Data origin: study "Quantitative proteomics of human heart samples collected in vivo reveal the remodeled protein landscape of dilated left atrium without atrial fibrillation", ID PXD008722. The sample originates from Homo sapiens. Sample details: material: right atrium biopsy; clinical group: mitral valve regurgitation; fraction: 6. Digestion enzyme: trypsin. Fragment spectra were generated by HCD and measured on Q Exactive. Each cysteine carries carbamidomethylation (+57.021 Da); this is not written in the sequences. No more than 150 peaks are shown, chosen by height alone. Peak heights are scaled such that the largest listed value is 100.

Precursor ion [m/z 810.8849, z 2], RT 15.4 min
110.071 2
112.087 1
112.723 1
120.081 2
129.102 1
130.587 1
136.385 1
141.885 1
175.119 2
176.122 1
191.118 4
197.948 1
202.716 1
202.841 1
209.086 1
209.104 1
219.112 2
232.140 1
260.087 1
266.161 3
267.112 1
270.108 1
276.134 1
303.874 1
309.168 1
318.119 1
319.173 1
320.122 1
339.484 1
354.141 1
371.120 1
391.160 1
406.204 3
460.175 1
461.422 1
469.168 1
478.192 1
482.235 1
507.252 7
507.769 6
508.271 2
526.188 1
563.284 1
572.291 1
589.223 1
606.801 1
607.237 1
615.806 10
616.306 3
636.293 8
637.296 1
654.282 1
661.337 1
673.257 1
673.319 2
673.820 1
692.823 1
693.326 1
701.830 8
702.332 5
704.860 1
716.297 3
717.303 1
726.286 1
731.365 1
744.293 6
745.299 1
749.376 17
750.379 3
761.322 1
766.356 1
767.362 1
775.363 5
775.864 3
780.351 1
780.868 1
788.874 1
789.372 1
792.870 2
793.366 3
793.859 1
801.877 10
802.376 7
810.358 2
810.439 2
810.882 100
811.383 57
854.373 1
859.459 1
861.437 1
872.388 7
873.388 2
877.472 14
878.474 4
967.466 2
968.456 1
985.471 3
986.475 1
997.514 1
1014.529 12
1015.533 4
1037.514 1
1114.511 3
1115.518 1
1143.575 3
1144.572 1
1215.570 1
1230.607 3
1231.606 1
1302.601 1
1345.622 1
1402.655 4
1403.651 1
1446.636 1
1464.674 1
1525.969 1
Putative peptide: AFGDSEHKLETSSGR 99%
Modified residues: none; Calculated mass: 1619.7540 Da; Precursor mass error: +0.8 ppm; Intensity explained: 94%; Cleavages seen: 14 of 14; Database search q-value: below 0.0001; Source protein: Peptidyl-glycine alpha-amidating monooxygenase (PAM, P19021); Position in protein: 894-908
Assignments:
ion	m/z
H immonium	110.071
R-NH3 immonium	112.087
F immonium	120.081
y1	175.119
y1 isotope	176.122
a2	191.118
b2	219.112
y2	232.140
int GDS	260.087
int HK	266.161
b3	276.134
y3	319.173
int FGD	320.122
int SEH	354.141
b4	391.160
y4	406.204
int DSEH	469.168
b5	478.192
int SEHK	482.235
y5	507.252
y9++	507.769
y9++ isotope	508.271
y10-H2O++	563.284
y10++	572.291
b6-H2O	589.223
y11-H2O++	606.801
b6	607.237
y11++	615.806
y11++ isotope	616.306
y6	636.293
y6 isotope	637.296
y12++	673.319
y12++ isotope	673.820
y13-H2O++	692.823
y13-H2O++ isotope	693.326
y13++	701.830
y13++ isotope	702.332
a7	716.297
a7 isotope	717.303
b7-H2O	726.286
y7-H2O	731.365
b7	744.293
b7 isotope	745.299
y7	749.376
y7 isotope	750.379
y14-H2O++	766.356
y14++	775.363
y14++ isotope	775.864
prec-H2O++	801.877
prec-H2O++ isotope	802.376
prec++	810.882
prec++ isotope	811.383
b8-H2O	854.373
y8-H2O	859.459
b8	872.388
b8 isotope	873.388
y8	877.472
y8 isotope	878.474
b9-H2O	967.466
b9	985.471
b9 isotope	986.475
y9	1014.529
y9 isotope	1015.533
b10	1114.511
b10 isotope	1115.518
y10	1143.575
y10 isotope	1144.572
b11	1215.570
y11	1230.607
y11 isotope	1231.606
b12	1302.601
y12	1345.622
y13	1402.655
y13 isotope	1403.651
b14	1446.636